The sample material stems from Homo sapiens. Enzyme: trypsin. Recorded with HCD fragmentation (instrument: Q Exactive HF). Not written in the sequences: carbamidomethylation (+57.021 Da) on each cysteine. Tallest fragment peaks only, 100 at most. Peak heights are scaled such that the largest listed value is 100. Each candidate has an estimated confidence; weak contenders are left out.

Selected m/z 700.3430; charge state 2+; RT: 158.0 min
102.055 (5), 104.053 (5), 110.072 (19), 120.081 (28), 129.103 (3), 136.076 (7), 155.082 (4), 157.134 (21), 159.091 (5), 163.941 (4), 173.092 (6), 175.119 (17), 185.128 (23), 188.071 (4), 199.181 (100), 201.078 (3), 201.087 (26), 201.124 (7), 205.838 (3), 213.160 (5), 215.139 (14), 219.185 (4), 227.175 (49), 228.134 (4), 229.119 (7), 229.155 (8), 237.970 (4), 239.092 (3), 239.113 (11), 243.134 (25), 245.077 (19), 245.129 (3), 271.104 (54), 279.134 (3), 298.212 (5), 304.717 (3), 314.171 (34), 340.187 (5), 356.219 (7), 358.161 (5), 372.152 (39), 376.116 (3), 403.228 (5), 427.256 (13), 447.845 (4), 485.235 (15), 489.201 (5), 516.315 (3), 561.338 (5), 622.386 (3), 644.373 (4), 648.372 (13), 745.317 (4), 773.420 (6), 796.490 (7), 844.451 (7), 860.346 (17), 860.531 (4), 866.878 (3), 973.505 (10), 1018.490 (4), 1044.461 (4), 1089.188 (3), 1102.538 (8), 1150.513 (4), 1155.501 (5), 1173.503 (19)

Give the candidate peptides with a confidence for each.
LLEALDEMLTHD
Probability correct: 99%

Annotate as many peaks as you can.
271.104 is y2; 372.152 is y3; 485.235 is y4; 745.317 is y6; 860.346 is y7; 1044.461 is y9; 1173.503 is y10; 227.175 is b2; 356.219 is b3; 427.256 is b4; 1155.501 is y10-H2O; 199.181 is a2; 157.134 is internal-AL-CO; 173.092 is internal-EA-CO; 185.128 is internal-AL; 201.087 is internal-EA; 201.124 is internal-LD-CO; 215.139 is internal-LT; 229.119 is internal-LD; 239.113 is internal-TH; 243.134 is internal-LE; 245.077 is internal-DE; 314.171 is internal-LEA; 358.161 is internal-LDE; 376.116 is internal-DEM; 489.201 is internal-LDEM; 102.055 is immonium E; 104.053 is immonium M; 110.072 is immonium H

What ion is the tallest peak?
The ion observed at m/z 199.181 is a2. It represents the first 2 residues (LL), charge 1+, minus CO.

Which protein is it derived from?
EH domain-containing protein 2 (EHD2, Q9NZN4), residues 378 to 389.